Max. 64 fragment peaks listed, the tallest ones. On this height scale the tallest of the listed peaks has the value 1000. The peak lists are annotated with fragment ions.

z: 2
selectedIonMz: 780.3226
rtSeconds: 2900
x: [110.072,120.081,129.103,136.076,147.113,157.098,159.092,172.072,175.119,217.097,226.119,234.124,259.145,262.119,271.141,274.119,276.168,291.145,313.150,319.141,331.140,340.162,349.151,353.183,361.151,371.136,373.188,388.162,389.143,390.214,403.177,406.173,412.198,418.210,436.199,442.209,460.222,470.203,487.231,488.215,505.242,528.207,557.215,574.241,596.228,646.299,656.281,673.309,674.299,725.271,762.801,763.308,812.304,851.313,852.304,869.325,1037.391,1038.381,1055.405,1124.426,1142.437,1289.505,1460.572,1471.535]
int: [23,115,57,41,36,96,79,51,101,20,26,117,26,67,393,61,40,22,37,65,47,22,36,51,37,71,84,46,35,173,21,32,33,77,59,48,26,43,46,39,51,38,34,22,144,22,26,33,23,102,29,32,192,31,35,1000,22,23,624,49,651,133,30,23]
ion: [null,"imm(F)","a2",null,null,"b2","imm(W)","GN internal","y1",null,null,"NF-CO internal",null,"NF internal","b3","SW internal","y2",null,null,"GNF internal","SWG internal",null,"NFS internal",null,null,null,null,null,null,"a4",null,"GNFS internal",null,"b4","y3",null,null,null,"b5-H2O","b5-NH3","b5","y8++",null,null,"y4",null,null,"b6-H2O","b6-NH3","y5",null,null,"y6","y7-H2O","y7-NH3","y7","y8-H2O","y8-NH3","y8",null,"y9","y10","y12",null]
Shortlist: {"VGNFSWGSEC(cam)C(cam)TR": "confident, 99%"}
Calculated mass: 1558.6293 Da
Mass error: +0.9 ppm
Explained intensity: 83%
Protein: Small ribosomal subunit protein eS8 (RPS8, P62241)
Residues: 62-74
Taxon: Homo sapiens
Precursor neutral mass: 1558.631 Da

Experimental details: The sample comes from Homo sapiens. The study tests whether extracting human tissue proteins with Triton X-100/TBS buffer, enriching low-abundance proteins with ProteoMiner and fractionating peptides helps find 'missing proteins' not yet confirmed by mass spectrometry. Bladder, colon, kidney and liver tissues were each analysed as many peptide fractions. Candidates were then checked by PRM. Conditions of this sample: material: kidney tissue; method: LC-MS/MS, Q Exactive HF. The peptide ions were fragmented by HCD.